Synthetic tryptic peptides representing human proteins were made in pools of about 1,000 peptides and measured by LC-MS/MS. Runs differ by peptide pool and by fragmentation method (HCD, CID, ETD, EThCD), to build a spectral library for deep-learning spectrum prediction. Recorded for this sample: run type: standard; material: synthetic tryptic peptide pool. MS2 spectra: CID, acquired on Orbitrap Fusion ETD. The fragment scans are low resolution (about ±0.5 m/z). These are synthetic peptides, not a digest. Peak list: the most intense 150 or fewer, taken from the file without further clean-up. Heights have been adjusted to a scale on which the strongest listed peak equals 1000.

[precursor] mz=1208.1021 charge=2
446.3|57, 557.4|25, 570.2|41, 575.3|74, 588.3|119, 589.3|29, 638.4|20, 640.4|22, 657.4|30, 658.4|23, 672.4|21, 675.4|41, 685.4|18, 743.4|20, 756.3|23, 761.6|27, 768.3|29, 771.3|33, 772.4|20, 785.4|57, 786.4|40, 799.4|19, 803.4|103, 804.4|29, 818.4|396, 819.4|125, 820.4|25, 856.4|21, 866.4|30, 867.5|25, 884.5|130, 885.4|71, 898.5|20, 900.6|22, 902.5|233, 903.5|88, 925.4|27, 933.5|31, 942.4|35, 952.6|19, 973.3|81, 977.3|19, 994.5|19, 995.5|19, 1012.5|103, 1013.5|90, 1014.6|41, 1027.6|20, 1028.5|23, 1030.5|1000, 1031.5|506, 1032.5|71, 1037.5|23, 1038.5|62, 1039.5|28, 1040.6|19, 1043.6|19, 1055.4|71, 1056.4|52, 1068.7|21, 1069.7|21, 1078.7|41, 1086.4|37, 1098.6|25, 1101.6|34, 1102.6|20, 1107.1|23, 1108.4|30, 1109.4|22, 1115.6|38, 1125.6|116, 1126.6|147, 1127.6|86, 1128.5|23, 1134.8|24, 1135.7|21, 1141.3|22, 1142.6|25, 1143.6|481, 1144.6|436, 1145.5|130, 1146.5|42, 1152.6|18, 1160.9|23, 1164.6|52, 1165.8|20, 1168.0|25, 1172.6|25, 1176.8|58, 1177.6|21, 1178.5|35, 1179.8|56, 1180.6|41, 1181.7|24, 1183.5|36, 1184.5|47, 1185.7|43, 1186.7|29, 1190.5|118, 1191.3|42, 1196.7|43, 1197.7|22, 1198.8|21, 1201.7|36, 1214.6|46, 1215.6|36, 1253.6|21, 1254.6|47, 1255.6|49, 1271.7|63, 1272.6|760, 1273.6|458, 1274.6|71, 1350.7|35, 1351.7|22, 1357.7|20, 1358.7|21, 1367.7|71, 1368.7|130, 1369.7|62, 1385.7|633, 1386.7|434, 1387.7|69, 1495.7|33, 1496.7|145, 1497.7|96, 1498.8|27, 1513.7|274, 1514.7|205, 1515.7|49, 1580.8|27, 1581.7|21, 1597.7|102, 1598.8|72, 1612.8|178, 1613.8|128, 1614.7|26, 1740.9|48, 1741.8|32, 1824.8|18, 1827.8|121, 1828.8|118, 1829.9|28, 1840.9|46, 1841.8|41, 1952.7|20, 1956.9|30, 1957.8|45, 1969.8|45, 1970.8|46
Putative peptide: PFTLESQVQIAGNPDGWEWIK (high)
Theoretical neutral mass: 2414.1907 Da | Intensity explained: 70% | Cleavages seen: 13 of 20 | Precursor neutral mass: 2414.190 Da | Stretches of unproven order: P1-L4, N13-P14, G16-W17, W19-K21
Fragment ions: y3 (446.3), b5-H2O (570.2), y4 (575.3), b5 (588.3), b5 isotope (589.3), b6-H2O (657.4), b6 (675.4), b7-H2O (785.4), b7 (803.4), b7 isotope (804.4), y6 (818.4), y6 isotope (819.4), b8-H2O (884.5), b8 (902.5), b8 isotope (903.5), y7 (933.5), b9-H2O or y8-H2O (1012.5), y8 or b9 (1030.5), a10 (1115.6), b10-H2O (1125.6), b10-NH3 or y9-H2O (1126.6), b10 (1143.6), y9 (1144.6), y9 isotope (1145.5), y10-H2O (1183.5), y10-NH3 (1184.5), y10-NH3 isotope (1185.7), b11-H2O (1196.7), b11 (1214.6), b11 isotope (1215.6), b12-H2O (1253.6), y11-NH3 (1255.6), b12 (1271.7), y11 (1272.6), y11 isotope (1273.6), b13-NH3 or y12-NH3 (1368.7), y12 (1385.7), y12 isotope (1386.7), y13-H2O (1495.7), y13-NH3 (1496.7), y13-NH3 isotope (1497.7), y13 (1513.7), y13 isotope (1514.7), b15-NH3 (1580.8), b15-NH3 isotope (1581.7), b15 (1597.7), b15 isotope (1598.8), y14 (1612.8), y14 isotope (1613.8), y15 (1740.9), y15 isotope (1741.8), y16 (1827.8), y16 isotope (1828.8), b17 (1840.9), b17 isotope (1841.8), y17 (1956.9), b18 (1969.8), b18 isotope (1970.8)